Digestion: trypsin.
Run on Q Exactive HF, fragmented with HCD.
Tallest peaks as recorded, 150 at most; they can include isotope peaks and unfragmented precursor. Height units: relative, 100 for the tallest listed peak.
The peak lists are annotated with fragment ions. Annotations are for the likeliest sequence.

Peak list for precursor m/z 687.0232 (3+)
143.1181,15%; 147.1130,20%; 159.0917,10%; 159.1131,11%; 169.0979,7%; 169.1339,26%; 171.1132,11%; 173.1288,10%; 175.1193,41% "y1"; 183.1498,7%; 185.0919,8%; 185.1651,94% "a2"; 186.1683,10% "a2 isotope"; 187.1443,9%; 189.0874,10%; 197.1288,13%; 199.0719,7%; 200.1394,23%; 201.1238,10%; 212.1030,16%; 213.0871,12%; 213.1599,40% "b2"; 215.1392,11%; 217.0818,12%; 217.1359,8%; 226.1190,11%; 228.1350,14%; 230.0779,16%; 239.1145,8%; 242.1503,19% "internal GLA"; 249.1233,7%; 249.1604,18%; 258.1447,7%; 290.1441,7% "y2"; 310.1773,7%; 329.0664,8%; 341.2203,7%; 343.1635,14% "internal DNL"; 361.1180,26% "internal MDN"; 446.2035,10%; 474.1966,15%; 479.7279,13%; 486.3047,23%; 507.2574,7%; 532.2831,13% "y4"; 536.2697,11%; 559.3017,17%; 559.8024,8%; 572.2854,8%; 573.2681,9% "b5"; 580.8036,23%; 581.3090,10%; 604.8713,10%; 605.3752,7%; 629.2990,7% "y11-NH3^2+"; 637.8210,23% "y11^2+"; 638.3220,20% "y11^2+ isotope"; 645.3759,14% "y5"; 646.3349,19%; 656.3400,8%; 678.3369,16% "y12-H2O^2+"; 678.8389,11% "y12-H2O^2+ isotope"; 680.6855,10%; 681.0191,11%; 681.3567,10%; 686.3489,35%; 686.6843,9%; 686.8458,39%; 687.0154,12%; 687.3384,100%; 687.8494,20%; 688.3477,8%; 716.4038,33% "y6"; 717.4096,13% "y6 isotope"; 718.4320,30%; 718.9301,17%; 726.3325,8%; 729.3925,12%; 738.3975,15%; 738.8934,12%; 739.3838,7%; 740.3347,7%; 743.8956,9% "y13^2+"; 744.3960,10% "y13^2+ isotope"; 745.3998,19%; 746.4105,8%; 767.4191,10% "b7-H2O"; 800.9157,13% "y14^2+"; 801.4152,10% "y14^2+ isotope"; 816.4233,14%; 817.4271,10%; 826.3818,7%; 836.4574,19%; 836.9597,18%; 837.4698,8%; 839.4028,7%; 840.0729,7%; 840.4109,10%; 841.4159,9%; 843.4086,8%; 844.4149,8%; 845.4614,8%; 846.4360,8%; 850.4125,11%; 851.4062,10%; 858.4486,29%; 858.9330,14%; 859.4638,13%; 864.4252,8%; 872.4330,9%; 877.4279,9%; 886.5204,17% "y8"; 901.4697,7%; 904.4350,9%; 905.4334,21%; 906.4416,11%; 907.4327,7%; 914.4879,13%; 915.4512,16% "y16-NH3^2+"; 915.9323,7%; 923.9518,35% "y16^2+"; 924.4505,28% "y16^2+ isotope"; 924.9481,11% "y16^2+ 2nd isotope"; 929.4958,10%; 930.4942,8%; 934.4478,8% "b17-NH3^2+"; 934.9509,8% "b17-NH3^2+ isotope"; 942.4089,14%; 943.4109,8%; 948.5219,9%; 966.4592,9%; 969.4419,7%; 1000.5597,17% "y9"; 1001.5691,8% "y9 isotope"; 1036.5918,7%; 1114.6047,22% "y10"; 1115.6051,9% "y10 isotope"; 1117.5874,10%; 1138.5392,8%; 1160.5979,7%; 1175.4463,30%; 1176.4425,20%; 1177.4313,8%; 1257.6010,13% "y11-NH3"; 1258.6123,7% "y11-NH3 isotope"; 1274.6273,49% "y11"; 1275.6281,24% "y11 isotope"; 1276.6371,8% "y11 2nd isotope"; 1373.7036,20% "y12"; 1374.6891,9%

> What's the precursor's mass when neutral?
It comes to 2058.048 Da, via (m/z − 1.00728) × 3.

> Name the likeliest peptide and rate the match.
VIMDNLVC[Carbamidomethyl]NNGLALNKDR, probability 99%

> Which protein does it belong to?
Protein STRICTOSIDINE SYNTHASE-LIKE 9 (SSL9, Q9M1J6), residues 207 to 224; it is shared, with other genes numbering 1.

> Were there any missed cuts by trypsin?
1; cleavage was missed after K16.

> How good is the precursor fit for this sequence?
m/z (calc) = 687.0190; error = +6.2 ppm.

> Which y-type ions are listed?
y1, y2, y4, y5, y6, y8, y9, y10, y11, y12, y13, y14 and y16.